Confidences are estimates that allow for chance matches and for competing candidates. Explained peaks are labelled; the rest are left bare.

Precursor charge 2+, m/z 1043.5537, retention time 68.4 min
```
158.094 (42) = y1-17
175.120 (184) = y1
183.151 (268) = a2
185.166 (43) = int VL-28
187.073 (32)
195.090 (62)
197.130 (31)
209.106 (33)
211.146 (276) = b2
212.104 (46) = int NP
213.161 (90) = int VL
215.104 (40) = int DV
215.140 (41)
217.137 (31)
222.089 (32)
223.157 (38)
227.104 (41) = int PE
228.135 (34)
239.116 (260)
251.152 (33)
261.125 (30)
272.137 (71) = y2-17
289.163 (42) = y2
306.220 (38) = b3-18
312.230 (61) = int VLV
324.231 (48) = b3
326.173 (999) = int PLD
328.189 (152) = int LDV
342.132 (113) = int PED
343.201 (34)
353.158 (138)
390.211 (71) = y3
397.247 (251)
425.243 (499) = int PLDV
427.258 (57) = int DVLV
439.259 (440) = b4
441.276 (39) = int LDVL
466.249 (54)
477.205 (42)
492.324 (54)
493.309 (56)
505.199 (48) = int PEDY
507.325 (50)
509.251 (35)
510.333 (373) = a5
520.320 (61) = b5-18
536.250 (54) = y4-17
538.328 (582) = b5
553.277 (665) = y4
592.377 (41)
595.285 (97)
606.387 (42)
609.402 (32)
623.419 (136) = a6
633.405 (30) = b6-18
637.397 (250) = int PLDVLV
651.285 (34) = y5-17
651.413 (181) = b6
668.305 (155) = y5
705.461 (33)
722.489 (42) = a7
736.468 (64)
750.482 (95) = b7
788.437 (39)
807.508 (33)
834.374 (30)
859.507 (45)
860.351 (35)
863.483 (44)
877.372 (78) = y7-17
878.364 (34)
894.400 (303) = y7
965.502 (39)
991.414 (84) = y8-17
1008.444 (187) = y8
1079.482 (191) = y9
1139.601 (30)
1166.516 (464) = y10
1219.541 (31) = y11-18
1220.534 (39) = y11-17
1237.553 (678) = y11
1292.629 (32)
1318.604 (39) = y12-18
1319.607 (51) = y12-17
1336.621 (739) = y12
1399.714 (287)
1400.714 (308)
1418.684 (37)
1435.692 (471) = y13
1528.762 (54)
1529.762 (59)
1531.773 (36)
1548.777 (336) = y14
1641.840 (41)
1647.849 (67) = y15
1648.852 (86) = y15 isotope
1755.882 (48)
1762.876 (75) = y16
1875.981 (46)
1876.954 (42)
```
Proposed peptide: LPLDVLVVASANPEDYTNR [99%]
Chemical formula: C92H148N24O31
Backbone bonds with an ion: 16 of 18
Precursor neutral mass: 2085.093 Da

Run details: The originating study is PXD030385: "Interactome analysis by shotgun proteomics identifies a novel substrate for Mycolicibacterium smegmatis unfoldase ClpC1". Taxonomy: Mycolicibacterium smegmatis MC2 155. The sample: strain: MC2155; treatment: anti-FLAG co-immunoprecipitation. Protease used: trypsin. The instrument used was Q Exactive.